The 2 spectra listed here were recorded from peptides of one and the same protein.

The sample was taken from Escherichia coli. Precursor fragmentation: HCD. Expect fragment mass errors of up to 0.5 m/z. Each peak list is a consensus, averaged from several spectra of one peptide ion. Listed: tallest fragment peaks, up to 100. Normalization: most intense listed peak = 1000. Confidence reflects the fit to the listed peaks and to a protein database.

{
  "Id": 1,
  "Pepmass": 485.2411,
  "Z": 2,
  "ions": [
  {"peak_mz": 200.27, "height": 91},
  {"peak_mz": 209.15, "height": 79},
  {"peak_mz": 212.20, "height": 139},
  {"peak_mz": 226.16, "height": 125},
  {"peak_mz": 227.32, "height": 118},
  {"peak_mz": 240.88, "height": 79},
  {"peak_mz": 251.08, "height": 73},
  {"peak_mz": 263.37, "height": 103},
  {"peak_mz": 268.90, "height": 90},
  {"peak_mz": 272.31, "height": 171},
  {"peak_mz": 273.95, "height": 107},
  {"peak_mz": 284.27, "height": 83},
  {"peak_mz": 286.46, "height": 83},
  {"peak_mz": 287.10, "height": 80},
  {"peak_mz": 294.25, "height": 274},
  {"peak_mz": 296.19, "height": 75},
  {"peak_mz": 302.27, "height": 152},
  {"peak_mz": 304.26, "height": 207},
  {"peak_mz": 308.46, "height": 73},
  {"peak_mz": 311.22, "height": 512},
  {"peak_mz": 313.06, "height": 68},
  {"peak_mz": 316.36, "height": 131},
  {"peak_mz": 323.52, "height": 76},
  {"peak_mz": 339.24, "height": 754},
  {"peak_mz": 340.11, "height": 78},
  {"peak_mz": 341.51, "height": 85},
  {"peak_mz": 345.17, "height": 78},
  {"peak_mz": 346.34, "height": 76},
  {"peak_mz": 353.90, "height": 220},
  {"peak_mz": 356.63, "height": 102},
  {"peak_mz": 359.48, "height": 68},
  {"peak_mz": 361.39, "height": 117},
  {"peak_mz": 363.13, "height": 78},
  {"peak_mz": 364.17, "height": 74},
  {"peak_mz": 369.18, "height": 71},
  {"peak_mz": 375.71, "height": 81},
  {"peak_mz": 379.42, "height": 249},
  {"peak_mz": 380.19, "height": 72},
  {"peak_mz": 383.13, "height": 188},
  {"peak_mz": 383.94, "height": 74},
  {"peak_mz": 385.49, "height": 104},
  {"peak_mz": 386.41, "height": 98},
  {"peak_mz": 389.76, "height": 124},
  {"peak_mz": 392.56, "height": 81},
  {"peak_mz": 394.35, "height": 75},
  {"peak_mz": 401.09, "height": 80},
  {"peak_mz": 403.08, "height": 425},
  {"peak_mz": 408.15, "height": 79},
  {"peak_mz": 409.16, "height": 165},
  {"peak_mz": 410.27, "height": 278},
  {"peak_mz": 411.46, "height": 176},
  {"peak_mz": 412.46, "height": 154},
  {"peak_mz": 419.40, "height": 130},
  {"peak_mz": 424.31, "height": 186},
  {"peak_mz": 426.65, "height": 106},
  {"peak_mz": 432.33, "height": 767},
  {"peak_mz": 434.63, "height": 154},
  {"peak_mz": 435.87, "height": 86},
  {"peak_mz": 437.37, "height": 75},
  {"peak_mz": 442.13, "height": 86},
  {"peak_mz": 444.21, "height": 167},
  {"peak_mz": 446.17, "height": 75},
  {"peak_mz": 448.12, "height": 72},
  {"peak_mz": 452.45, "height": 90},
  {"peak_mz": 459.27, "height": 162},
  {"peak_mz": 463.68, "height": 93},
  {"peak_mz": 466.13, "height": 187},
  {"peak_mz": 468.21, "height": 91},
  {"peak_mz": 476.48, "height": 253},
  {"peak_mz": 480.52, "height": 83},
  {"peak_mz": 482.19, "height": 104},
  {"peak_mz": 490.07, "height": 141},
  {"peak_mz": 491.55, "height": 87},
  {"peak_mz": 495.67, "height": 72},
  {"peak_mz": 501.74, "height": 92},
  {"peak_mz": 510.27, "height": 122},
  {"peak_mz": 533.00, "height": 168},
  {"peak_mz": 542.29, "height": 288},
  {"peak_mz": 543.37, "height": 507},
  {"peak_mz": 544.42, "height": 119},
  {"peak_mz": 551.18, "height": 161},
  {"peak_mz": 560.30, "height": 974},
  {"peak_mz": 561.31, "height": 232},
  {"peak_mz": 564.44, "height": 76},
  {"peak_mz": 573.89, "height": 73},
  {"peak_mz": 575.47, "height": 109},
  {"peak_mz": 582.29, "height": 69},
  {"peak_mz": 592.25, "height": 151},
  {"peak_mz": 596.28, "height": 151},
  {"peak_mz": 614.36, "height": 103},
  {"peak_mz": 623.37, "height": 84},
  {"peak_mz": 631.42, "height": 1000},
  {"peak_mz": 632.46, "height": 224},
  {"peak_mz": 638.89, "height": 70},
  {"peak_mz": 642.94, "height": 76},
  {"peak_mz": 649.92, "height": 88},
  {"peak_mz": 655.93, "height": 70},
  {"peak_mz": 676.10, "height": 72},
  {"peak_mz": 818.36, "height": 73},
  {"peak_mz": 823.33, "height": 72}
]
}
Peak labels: 304.26 [y2 +ER], 432.33 [y3 +Q], 560.30 [y4 +Q], 631.42 [y5 +A], 316.36 [y5^2], 226.16 [b2 +Q[Gln->pyro-Glu]N], 339.24 [b3 +L], 410.27 [b4 +A], 543.37 [y4-NH3], 614.36 [y5-NH3], 209.15 [b2-NH3], 311.22 [a3], 476.48 [prec-H2O^2], 544.42 [y4-NH3 iso1], 561.31 [y4 iso1], 632.46 [y5 iso1]
Rank 1: Q[Gln->pyro-Glu]NLAQQER
ID confidence: 95%

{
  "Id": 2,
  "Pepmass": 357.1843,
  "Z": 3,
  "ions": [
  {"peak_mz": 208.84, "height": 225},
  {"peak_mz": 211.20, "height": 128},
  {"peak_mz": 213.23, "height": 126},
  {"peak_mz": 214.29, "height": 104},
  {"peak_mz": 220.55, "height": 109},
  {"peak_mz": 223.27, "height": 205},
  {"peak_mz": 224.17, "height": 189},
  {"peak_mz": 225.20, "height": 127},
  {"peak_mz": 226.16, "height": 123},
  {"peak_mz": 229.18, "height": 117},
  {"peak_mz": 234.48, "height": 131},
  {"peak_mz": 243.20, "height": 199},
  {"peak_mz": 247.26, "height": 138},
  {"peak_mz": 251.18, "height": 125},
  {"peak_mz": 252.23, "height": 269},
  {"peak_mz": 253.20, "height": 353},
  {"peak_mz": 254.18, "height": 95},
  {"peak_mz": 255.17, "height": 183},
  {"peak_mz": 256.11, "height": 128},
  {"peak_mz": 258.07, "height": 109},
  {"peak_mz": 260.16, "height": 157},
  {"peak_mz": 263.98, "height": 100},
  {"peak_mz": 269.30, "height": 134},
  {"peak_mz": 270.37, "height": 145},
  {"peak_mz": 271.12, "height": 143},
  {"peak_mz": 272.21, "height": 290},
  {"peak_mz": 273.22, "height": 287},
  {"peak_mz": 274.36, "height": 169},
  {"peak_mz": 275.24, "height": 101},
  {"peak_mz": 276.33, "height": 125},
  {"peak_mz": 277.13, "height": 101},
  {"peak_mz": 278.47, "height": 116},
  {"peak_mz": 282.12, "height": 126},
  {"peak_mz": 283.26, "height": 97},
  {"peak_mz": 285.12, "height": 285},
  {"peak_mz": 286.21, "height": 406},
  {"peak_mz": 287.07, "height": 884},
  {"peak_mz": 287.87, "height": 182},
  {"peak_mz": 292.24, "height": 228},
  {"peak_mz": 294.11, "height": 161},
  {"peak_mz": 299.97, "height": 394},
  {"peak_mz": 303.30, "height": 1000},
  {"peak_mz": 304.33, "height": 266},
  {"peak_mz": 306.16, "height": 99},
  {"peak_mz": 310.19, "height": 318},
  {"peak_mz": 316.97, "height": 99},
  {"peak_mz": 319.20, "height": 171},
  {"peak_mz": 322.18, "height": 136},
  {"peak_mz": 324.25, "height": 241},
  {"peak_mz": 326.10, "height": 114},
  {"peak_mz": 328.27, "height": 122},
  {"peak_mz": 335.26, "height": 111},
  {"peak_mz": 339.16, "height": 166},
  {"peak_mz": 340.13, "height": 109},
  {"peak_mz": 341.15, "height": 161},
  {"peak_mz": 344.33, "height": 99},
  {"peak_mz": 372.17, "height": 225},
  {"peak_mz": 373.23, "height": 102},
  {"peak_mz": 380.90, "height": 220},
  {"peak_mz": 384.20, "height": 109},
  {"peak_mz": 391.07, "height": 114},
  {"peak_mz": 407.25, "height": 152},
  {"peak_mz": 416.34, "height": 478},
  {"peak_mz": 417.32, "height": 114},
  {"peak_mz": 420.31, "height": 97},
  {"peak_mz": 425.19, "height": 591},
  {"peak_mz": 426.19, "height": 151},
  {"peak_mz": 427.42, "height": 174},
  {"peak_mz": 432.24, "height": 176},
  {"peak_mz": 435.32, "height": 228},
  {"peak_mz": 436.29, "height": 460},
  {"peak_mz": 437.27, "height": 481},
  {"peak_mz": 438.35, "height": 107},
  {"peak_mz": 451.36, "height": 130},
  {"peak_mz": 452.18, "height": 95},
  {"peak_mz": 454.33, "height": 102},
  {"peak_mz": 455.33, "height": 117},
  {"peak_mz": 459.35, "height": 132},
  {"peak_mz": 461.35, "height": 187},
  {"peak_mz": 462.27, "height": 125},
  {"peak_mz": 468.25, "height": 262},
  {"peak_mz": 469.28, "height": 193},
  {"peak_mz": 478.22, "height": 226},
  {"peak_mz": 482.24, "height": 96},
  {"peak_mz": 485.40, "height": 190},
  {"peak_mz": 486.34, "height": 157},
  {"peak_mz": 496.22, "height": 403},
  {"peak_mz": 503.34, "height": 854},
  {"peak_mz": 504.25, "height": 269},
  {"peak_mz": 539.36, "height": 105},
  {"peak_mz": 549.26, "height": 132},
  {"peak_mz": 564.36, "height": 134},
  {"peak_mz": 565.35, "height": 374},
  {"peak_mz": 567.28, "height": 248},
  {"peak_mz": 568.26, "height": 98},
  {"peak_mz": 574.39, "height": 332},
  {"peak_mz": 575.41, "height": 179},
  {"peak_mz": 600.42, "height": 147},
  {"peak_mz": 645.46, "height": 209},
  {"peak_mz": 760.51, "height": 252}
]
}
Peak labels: 303.30 [y2 +KR], 416.34 [y3 +I], 503.34 [y4 +S], 574.39 [y5 +A], 645.46 [y6 +A], 760.51 [y7 +D], 380.90 [y7^2], 299.97 [y8^3 +H], 310.19 [b3 +DGH], 425.19 [b4 +D], 496.22 [b5 +A], 567.28 [b6 +A], 384.20 [b8^2 +SI], 282.12 [a3], 417.32 [y3 iso1], 426.19 [b4 iso1], 504.25 [y4 iso1], 568.26 [b6 iso1]
Rank 1: DGHDAASIKR
ID confidence: 99%

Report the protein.
Transketolase 1 (tktA, P27302).

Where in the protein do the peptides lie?
DGHDAASIKR (217-226), QNLAQQER (521-528).

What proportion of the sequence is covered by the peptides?
They cover 18 of 663 residues (3%).